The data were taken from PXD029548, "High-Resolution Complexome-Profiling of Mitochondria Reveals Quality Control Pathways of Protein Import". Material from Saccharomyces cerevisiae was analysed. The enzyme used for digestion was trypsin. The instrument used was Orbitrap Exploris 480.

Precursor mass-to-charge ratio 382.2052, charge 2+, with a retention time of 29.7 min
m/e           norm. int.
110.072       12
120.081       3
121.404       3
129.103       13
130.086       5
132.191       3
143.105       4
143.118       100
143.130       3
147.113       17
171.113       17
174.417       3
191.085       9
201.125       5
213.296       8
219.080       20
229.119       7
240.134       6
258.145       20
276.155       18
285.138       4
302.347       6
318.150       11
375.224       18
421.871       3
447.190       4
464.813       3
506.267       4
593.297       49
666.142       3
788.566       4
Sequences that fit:
- AVSMVEK: firm
Modified residues: none | Elemental formula: C32H58N8O11S | Theoretical neutral mass: 762.3946 Da | Precursor mass error: +1.7 ppm | Matched intensity: 84% | Bonds covered: 5 of 6 | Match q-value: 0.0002 | Order not fixed by the main ion series: A1-V2
Annotated peaks:
- y1 +K, 147.11
- y2 +E, 276.16
- y3 +V, 375.22
- y4 +M, 506.27
- y5 +S, 593.30
- b2 +AV, 171.11
- b3 +S, 258.15
- y1-H2O, 129.10
- y1-NH3, 130.09
- b3-H2O, 240.13
- a2, 143.12
- int(SM-CO), 191.09
- int(VE-CO), 201.13
- int(SM), 219.08
- int(VE), 229.12
- int(VSM), 318.15
- int(SMVE), 447.19